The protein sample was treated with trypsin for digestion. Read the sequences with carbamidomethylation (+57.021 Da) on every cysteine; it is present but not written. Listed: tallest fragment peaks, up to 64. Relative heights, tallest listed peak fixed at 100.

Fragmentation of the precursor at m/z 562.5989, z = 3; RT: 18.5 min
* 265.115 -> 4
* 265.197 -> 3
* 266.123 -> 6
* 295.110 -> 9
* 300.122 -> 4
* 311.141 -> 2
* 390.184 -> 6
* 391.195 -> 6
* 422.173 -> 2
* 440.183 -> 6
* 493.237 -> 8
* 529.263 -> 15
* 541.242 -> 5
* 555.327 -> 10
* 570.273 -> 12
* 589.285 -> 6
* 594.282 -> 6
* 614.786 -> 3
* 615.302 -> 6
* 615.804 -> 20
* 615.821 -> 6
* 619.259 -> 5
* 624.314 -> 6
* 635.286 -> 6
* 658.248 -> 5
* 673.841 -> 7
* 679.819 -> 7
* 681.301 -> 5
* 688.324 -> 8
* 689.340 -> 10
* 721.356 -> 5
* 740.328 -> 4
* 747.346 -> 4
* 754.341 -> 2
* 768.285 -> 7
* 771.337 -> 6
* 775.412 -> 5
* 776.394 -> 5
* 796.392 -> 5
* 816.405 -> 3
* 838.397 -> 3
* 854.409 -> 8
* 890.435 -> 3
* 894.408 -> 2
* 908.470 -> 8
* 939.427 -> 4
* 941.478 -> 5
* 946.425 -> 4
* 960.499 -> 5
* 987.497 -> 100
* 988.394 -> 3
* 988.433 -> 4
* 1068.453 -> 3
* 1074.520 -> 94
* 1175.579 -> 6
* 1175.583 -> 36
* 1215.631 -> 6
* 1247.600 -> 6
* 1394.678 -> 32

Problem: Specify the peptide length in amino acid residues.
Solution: Peptide length = 15 residues.

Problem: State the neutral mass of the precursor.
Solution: In daltons, 1684.775, from (m/z − 1.00728) × 3.

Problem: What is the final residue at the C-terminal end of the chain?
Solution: K, lysine.

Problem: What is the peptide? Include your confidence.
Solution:
  EYFATSPDYGHLASK, probability 99%

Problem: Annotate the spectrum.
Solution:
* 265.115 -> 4 [a2+]
* 265.197 -> 3 [?]
* 266.123 -> 6 [?]
* 295.110 -> 9 [?]
* 300.122 -> 4 [internal SPD]
* 311.141 -> 2 [internal YF]
* 390.184 -> 6 [?]
* 391.195 -> 6 [?]
* 422.173 -> 2 [b3-H2O+]
* 440.183 -> 6 [b3+]
* 493.237 -> 8 [?]
* 529.263 -> 15 [?]
* 541.242 -> 5 [?]
* 555.327 -> 10 [y5+]
* 570.273 -> 12 [?]
* 589.285 -> 6 [?]
* 594.282 -> 6 [?]
* 614.786 -> 3 [?]
* 615.302 -> 6 [y12-NH3++]
* 615.804 -> 20 [?]
* 615.821 -> 6 [?]
* 619.259 -> 5 [?]
* 624.314 -> 6 [?]
* 635.286 -> 6 [?]
* 658.248 -> 5 [?]
* 673.841 -> 7 [?]
* 679.819 -> 7 [?]
* 681.301 -> 5 [b6-H2O+]
* 688.324 -> 8 [y13-H2O++]
* 689.340 -> 10 [?]
* 721.356 -> 5 [?]
* 740.328 -> 4 [?]
* 747.346 -> 4 [?]
* 754.341 -> 2 [?]
* 768.285 -> 7 [?]
* 771.337 -> 6 [?]
* 775.412 -> 5 [y7+]
* 776.394 -> 5 [?]
* 796.392 -> 5 [?]
* 816.405 -> 3 [?]
* 838.397 -> 3 [?]
* 854.409 -> 8 [?]
* 890.435 -> 3 [y8+]
* 894.408 -> 2 [?]
* 908.470 -> 8 [?]
* 939.427 -> 4 [?]
* 941.478 -> 5 [?]
* 946.425 -> 4 [?]
* 960.499 -> 5 [?]
* 987.497 -> 100 [y9+]
* 988.394 -> 3 [?]
* 988.433 -> 4 [?]
* 1068.453 -> 3 [?]
* 1074.520 -> 94 [y10+]
* 1175.579 -> 6 [y11+]
* 1175.583 -> 36 [?]
* 1215.631 -> 6 [?]
* 1247.600 -> 6 [?]
* 1394.678 -> 32 [?]

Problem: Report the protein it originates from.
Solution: Dynamin-related protein 1E-like (LOC104245072, A0A1U7YAG0, Nicotiana sylvestris), residues 264 to 278.

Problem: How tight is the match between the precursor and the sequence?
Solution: +0.9 ppm, based on a calculated m/z of 562.5984.

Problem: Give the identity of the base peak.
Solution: Ion y9+ is the peak at m/z 987.497: the last 9 residues (PDYGHLASK), charge 1+.

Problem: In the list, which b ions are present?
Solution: b3.